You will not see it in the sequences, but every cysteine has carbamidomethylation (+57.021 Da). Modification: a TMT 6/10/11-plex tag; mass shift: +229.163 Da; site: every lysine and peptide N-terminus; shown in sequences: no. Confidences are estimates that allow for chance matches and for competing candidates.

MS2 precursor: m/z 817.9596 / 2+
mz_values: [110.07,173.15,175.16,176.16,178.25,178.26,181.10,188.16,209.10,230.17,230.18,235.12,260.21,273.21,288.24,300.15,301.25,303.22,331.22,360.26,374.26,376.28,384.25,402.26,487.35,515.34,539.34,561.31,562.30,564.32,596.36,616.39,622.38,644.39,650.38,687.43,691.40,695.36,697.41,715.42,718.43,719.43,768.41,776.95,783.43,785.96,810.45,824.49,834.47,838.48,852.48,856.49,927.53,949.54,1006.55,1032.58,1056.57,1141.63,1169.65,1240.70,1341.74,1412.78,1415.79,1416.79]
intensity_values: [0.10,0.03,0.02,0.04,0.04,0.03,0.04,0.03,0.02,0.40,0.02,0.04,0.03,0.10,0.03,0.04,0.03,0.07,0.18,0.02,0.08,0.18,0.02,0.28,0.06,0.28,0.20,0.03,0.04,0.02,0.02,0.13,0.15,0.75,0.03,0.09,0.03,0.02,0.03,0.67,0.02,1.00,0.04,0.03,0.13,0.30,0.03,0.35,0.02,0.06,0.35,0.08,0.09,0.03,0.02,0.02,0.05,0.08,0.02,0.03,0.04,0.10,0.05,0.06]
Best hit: TALEAHPM[Oxidation]YK, confident, 99%
Mods: oxidation on M8
Chemical formula: C68[13C]8H121N15[15N]2O20S
Precursor error: +8.7 ppm
Source protein: Cephalosporin hydroxylase (Dhaf_4184, B8FTV0)
Residues: 120-129
Protein's organism: Desulfitobacterium hafniense
Residues the ladder does not order: none
Explained peaks: 110.07 is H immonium | 209.10 is int(AH) | 230.17 is tag ion | 235.12 is int(HP) | 303.22 is a1 | 331.22 is b1 | 374.26 is a2 | 376.28 is y1 | 384.25 is b2-H2O | 402.26 is b2 | 487.35 is a3 | 515.34 is b3 | 539.34 is y2 | 616.39 is a4 | 622.38 is y3-CH4SO | 644.39 is b4 | 687.43 is a5 | 697.41 is b5-H2O | 715.42 is b5 | 719.43 is y4-CH4SO | 783.43 is y4 | 785.96 is precursor-CH4SO++ | 824.49 is a6 | 834.47 is b6-H2O | 852.48 is b6 | 856.49 is y5-CH4SO | 927.53 is y6-CH4SO | 949.54 is b7 | 1032.58 is b8-CH4SO | 1056.57 is y7-CH4SO | 1169.65 is y8-CH4SO | 1240.70 is y9-CH4SO

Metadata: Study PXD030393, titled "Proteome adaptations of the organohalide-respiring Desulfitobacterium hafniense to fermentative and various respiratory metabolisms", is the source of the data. The material is from Desulfitobacterium hafniense DCB-2. Enzymatic digestion was performed using trypsin. The measurements used Orbitrap Fusion Lumos as the mass spectrometer and HCD for fragmentation.